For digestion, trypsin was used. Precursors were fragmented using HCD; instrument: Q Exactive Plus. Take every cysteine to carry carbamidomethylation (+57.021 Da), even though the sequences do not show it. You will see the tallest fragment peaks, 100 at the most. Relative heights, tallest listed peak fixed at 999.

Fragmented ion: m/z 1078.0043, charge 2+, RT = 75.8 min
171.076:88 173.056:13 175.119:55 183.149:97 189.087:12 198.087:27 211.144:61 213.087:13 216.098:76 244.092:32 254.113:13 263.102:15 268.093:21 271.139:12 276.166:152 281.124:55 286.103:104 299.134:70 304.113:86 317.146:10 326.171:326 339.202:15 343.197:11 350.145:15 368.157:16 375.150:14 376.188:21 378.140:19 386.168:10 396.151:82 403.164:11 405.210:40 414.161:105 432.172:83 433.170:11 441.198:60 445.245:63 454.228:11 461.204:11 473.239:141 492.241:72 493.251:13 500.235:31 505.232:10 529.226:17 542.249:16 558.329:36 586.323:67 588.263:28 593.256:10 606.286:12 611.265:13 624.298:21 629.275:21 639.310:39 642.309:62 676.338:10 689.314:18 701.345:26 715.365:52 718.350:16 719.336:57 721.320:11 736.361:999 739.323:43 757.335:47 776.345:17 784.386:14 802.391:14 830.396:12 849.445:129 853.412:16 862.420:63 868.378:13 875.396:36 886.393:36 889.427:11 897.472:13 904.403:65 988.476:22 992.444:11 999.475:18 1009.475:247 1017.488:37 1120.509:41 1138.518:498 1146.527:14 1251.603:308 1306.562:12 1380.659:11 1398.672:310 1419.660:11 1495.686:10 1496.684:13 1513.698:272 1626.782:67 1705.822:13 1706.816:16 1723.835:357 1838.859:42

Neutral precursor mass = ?
Mass (neutral) 2153.994 Da, computed as (m/z − 1.00728) × 2.

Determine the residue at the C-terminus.
Arginine, symbol R.

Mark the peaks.
175.119 (y(1)), 276.166 (y(2)), 405.210 (y(3)), 492.241 (y(4)), 639.310 (y(5)), 736.361 (y(6)), 849.445 (y(7)), 1009.475 (y(8)), 1138.518 (y(9)), 1251.603 (y(10)), 1398.672 (y(11)), 1513.698 (y(12)), 1626.782 (y(13)), 1723.835 (y(14)), 862.420 (y(14)^2+), 1838.859 (y(15)), 216.098 (b(3)), 317.146 (b(4)), 432.172 (b(5)), 529.226 (b(6)), 642.309 (b(7)), 757.335 (b(8)), 904.403 (b(9)), 1017.488 (b(10)), 1146.527 (b(11)), 1306.562 (b(12)), 718.350 (y(6)-18), 719.336 (y(6)-17), 992.444 (y(8)-17), 1120.509 (y(9)-18), 1380.659 (y(11)-18), 1495.686 (y(12)-18), 1496.684 (y(12)-17), 1705.822 (y(14)-18), 1706.816 (y(14)-17), 853.412 (y(14)-18^2+), 198.087 (b(3)-18), 299.134 (b(4)-18), 414.161 (b(5)-18), 624.298 (b(7)-18), 739.323 (b(8)-18), 886.393 (b(9)-18), 999.475 (b(10)-18), 171.076 (internal ST-18), 183.149 (internal PL-28), 189.087 (internal ST), 211.144 (internal PL), 213.087 (internal DP), 263.102 (internal DF), 286.103 (internal STD-18), 304.113 (internal STD), 326.171 (internal DPL), 375.150 (internal ASTD), 376.188 (internal LDF), 403.164 (internal IEC), 441.198 (internal DPLD), 445.245 (internal IPFS), 461.204 (internal PFSE), 473.239 (internal PLDF), 505.232 (internal DFIE), 586.323 (internal PLDFI), 715.365 (internal PLDFIE)

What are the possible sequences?
GASTDPLDFIECIPFSETR 99%